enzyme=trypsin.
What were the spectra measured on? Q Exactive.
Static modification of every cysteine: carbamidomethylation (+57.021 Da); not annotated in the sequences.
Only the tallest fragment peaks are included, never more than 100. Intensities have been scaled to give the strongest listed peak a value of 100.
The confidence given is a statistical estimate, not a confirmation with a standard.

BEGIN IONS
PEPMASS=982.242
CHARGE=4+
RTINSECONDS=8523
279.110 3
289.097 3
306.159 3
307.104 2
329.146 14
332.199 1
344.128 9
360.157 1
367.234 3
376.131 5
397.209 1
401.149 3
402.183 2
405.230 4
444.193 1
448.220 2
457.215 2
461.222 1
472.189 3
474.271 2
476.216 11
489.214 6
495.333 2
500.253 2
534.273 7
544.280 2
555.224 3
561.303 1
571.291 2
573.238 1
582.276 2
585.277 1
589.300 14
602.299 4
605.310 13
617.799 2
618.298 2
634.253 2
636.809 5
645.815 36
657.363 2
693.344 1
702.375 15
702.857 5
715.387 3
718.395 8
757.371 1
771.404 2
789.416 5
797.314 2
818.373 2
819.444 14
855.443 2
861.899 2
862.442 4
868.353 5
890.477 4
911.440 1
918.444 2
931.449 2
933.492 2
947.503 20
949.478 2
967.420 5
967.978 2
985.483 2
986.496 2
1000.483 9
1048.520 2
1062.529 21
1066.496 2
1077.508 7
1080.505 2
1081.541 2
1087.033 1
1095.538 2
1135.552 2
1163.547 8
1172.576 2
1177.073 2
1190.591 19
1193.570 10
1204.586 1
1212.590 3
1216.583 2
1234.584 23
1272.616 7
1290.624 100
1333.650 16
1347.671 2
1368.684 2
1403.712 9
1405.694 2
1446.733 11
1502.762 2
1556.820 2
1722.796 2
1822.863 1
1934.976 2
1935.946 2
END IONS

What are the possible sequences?
DAAAFLLSCQIPGLVKDCTEYAVLPMDGATLAEVMR - probable

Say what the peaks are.
* 289.097 = int(CQ)
* 306.159 = y2
* 329.146 = b4
* 332.199 = int(AFL)
* 344.128 = int(PMD)
* 360.157 = int(EVM)
* 367.234 = int(PGLV)
* 376.131 = int(SCQ)
* 401.149 = int(PMDG)
* 402.183 = int(CQI)
* 405.230 = y3
* 448.220 = a5
* 457.215 = int(LPMD)
* 472.189 = int(PMDGA)
* 476.216 = b5
* 489.214 = int(LSCQ)
* 495.333 = int(PGLVK)
* 534.273 = y4
* 561.303 = a6
* 571.291 = b6-H2O
* 573.238 = int(PMDGAT)
* 589.300 = b6
* 605.310 = y5
* 636.809 = y12-H2O^2+
* 645.815 = y12^2+
* 718.395 = y6
* 771.404 = b8-H2O
* 789.416 = b8
* 819.444 = y7
* 890.477 = y8
* 947.503 = y9
* 1062.529 = y10
* 1077.508 = b10
* 1087.033 = b20-NH3^2+
* 1095.538 = b20^2+
* 1172.576 = b11-H2O
* 1177.073 = b21^2+
* 1190.591 = b11
* 1193.570 = y11
* 1212.590 = b22^2+
* 1272.616 = y12-H2O
* 1290.624 = y12
* 1368.684 = y25^2+
* 1403.712 = y13
* 1556.820 = b15

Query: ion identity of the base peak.
m/z 1290.624 is identified as y12, representing the last 12 residues (PMDGATLAEVMR), charge 1+.